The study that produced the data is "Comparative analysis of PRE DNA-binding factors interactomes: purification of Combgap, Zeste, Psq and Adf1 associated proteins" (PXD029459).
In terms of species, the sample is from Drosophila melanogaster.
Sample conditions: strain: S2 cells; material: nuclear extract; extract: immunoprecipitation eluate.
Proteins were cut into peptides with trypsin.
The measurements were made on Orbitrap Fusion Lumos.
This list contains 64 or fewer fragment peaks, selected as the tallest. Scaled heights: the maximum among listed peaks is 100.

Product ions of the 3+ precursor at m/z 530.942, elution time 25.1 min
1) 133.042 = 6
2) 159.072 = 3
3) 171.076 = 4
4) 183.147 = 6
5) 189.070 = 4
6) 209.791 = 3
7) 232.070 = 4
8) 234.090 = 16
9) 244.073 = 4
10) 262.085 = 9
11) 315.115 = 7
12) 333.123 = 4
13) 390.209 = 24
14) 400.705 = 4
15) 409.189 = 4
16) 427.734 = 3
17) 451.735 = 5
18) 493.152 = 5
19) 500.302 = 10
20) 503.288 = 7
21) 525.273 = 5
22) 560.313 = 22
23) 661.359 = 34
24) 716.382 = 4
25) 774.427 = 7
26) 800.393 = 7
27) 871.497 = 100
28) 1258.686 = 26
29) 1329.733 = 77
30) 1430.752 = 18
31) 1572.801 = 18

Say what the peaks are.
mz,ion
390.209,y4
503.288,y5
560.313,y6
661.359,y7
871.497,y9
500.302,y10++
1258.686,y12
1329.733,y13
1430.752,y14
262.085,b2
333.123,b3
493.152,b4
409.189,b7++
427.734,y9-NH3++
244.073,b2-H2O
315.115,b3-H2O
133.042,a1
234.090,a2
525.273,prec-NH3+++

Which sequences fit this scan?
  C[Carbamidomethyl]TAC[Carbamidomethyl]VKPITGIGGTR	secure, 99%

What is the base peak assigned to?
Identity of m/z 871.497: y9 - the last 9 residues (PITGIGGTR), charge 1+.

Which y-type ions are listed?
y4, y5, y6, y7, y9, y10, y12, y13 and y14.